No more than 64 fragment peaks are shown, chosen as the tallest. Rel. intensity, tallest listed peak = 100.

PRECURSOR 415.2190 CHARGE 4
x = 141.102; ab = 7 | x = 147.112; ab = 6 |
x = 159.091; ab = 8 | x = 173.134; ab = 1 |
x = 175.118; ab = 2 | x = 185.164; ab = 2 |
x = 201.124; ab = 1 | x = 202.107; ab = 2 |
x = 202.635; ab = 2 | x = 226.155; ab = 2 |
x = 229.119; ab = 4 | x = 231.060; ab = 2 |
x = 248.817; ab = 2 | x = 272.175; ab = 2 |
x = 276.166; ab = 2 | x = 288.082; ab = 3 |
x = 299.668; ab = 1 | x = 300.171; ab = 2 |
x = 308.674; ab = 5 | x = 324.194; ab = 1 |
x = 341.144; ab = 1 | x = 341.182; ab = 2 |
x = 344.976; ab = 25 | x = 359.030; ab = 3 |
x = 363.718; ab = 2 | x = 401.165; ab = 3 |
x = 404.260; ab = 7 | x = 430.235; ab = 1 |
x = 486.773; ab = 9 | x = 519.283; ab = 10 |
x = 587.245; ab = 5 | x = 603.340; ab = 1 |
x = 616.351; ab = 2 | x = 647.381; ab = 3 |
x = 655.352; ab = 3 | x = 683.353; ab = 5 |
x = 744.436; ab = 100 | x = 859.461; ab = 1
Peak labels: y1 at 147.112; imm. W at 159.091; int ID-CO at 201.124; y3 2+ at 202.635; int PK at 226.155; int ID at 229.119; int DD at 231.060; y6 3+ at 248.817; a2 at 272.175; int DDG at 288.082; b2 at 300.171; y5 2+ at 324.194; int DPK at 341.182; y6-H2O 2+ at 363.718; y3 at 404.260; y7 2+ at 430.235; y8 2+ at 486.773; y4 at 519.283; b5 at 587.245; y5 at 647.381; y6 at 744.436; y7 at 859.461
Leading candidate: LWDDGVIDPKDTRK
Conf.: very high
Calculated mass: 1656.8471 Da
Error: -0.1 ppm
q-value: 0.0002
From protein: Probable methylcrotonoyl-CoA carboxylase beta chain, mitochondrial (mccc-2, P34385)

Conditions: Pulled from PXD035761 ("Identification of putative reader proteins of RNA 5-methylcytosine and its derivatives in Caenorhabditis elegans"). Organism of origin: Caenorhabditis elegans. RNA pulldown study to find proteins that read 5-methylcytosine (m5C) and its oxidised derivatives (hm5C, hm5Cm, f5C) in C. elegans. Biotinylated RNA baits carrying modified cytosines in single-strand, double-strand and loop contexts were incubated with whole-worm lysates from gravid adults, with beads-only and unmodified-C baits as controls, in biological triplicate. Experimental condition: material: whole worm lysate, RNA bait pulldown; time: gravid adult; medium: NGM plates with E. coli HB101. The digesting enzyme was trypsin. For these measurements the instrument was Q Exactive. Peaks come from MaxQuant's processed lists, in which most multiply charged fragments are given as 1+.